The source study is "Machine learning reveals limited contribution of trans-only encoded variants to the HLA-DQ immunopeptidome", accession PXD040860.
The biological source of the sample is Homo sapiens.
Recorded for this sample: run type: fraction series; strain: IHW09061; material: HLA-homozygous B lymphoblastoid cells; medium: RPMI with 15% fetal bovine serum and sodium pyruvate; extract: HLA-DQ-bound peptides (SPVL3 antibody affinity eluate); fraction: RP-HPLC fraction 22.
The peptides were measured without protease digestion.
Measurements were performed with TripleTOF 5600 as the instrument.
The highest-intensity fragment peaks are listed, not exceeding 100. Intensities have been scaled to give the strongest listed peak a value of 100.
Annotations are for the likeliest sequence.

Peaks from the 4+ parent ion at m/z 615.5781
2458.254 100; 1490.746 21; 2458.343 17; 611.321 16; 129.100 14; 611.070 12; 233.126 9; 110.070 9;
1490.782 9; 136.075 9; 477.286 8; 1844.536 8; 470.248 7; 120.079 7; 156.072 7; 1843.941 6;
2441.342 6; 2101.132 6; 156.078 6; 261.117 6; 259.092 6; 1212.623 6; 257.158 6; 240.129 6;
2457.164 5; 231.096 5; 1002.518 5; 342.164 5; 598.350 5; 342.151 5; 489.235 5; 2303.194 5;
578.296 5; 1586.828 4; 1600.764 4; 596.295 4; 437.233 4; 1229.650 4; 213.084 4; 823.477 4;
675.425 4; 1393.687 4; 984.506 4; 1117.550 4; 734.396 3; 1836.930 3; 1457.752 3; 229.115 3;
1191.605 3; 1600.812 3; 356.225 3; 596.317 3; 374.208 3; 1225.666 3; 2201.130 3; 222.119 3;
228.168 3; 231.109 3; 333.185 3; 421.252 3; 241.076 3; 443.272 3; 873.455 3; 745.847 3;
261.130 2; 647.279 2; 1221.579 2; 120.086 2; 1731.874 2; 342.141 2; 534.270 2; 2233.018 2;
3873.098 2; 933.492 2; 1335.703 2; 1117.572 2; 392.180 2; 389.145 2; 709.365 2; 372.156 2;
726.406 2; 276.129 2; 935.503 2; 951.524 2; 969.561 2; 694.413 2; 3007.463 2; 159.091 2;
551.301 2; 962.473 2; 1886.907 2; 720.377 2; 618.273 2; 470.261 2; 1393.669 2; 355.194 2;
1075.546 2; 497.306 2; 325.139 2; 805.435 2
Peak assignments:
y1 +H	156.078
y2 +W	342.151
y3 +K	470.248
y4 +K	598.350
y5 +Q	726.406
y6 +F	873.455
y6^2+	437.233
y7 +E	1002.518
y8 +D	1117.550
y10 +YL	1393.687
y11 +P	1490.746
y11^2+	745.847
y17	2201.130
y17^3+	734.396
b2 +EE	259.092
b7^2+	421.252
b8 +Q	969.561
b10 +PY	1229.650
b12 +LD	1457.752
b13 +E	1586.828
y5-NH3	709.365
y5-NH3^2+	355.194
y7-H2O	984.506
y12-H2O	1600.812
b2-H2O	241.076
b5-H2O	596.295
b7-H2O	823.477
b8-H2O	951.524
b10-NH3	1212.623
b12-H2O^2+	720.377
b15-H2O	1843.941
b17-NH3	2101.132
a2	231.096
prec-H2O^4+	611.070
prec-NH3^4+	611.321
internal VKQ	356.225
internal PYL	374.208
internal YLD	392.180
internal KKW	443.272
internal PYLD	489.235
internal PYLDE	618.273
imm. H	110.070
imm. F	120.079
imm. Y	136.075
imm. W	159.091
Putative peptide: EEVKQKVQPYLDEFQKKWH
Certainty: firm
Alternative assignments: none close
Mods: none
Share of listed intensity explained: 41%
Backbone bonds with an ion: 13 of 18
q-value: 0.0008
From protein: Apolipoprotein A-I (APOA1, P15497)
Location: 114-132
Taxon: Bos taurus
Residues whose order the peaks leave open: V3-V7